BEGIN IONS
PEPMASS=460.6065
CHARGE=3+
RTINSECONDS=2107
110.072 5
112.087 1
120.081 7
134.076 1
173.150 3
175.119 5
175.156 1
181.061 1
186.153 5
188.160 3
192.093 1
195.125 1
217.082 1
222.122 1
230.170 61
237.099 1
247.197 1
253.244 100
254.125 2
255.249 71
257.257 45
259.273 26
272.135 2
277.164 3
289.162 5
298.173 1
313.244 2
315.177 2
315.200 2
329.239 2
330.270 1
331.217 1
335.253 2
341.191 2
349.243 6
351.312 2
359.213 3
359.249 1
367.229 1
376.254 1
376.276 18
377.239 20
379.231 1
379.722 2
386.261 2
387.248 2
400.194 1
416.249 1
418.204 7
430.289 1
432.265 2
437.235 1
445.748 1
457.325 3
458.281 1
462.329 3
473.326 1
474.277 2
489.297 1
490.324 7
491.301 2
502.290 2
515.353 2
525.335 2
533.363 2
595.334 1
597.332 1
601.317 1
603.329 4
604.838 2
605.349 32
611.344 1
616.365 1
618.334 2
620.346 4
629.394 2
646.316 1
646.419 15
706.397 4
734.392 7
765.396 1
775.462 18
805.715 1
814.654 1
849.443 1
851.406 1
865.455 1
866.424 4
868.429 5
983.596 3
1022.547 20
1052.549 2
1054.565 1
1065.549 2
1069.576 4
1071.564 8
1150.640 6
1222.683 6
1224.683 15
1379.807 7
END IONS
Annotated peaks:
| m/z | ion |
|---|---|
| 112.087 | immonium R-NH3 |
| 120.081 | immonium F |
| 230.170 | whole tag |
| 315.200 | y3-NH3^2 |
| 349.243 | a1 |
| 359.249 | y1-NH3 |
| 376.276 | y1 |
| 377.239 | b1 |
| 379.231 | y4-H2O^2 |
| 379.722 | y4-NH3^2 |
| 400.194 | int. ENR |
| 437.235 | y5-NH3^2 |
| 445.748 | y5^2 |
| 462.329 | a2 |
| 490.324 | b2 |
| 502.290 | y6^2 |
| 515.353 | y2-NH3 |
| 605.349 | b3 |
| 629.394 | y3-NH3 |
| 646.419 | y3 |
| 706.397 | a4 |
| 734.392 | b4 |
| 775.462 | y4 |
| 1379.807 | precursor |
Likeliest peptide: [+229.1629]-FLDENRK[+229.1629] (98%)
Formula: C56[13C]8H104N14[15N]2O17; Intensity explained: 34%; Backbone bonds with an ion: 5 of 6; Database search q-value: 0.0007; Protein match: Uridine 5'-monophosphate synthase (KIW84_056101, A0A9D4WYE7); Residues: 197-203; Taxon: Pisum sativum; Stretches of unproven order: N5-R6

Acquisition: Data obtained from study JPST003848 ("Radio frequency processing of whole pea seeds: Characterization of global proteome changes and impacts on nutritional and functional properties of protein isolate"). The material is from Lathyrus oleraceus subsp. oleraceus. Sample details: material: seed protein isolate. The protein sample was treated with trypsin for digestion. Measured on Q Exactive.